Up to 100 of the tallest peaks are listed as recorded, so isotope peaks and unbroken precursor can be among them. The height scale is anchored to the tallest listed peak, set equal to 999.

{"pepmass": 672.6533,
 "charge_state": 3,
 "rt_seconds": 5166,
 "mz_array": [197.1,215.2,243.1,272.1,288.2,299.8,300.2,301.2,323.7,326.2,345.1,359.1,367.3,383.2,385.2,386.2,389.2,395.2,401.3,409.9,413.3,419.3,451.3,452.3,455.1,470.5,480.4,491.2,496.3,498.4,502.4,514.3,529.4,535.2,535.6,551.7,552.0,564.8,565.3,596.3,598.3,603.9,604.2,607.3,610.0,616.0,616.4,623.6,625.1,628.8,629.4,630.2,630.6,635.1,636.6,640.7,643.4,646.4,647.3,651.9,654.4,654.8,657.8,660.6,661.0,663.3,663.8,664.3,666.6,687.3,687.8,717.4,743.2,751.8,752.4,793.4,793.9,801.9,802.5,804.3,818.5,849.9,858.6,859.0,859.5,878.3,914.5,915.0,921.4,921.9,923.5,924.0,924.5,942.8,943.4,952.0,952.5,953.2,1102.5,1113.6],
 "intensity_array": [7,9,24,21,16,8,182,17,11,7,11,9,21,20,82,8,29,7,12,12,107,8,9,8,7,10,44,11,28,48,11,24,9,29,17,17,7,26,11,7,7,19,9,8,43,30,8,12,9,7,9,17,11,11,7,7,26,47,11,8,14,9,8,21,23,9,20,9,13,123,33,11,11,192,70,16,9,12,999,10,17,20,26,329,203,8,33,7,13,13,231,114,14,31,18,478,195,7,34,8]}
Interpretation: IGEITENMFYTAPMKDR
Estimated confidence: 99%
Next best: none found
Elemental formula: C88H138N22O28S2
Intensity explained: 63%
Bonds covered: 8 of 16
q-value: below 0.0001
Source protein: Uncharacterized protein (AB1Y20_020492, A0AB34JZH5)
Organism: Prymnesium parvum
What each peak is:
646.4 y5
564.8 y9++
687.3 y11++
751.8 y12++
802.5 y13++
859.0 y14++
923.5 y15++
952.0 y16++
300.2 b3
413.3 b4
514.3 b5
643.4 b6
849.9 y14-H2O++
914.5 y15-H2O++
496.3 b5-H2O
385.2 a4
647.3 y5 isotope

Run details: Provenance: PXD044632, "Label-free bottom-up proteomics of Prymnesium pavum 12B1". Sample from Prymnesium parvum. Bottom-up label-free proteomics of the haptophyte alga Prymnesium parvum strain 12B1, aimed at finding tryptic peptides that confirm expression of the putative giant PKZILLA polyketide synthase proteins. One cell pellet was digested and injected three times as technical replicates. Experimental condition: strain: 12B1; material: lyophilized cell pellet; extract: tryptic peptides (urea/SDS lysate). Enzyme: trypsin. Fragmentation by CID; spectra measured on Orbitrap Fusion. Low-resolution MS/MS; allow 0.5 m/z on fragment masses.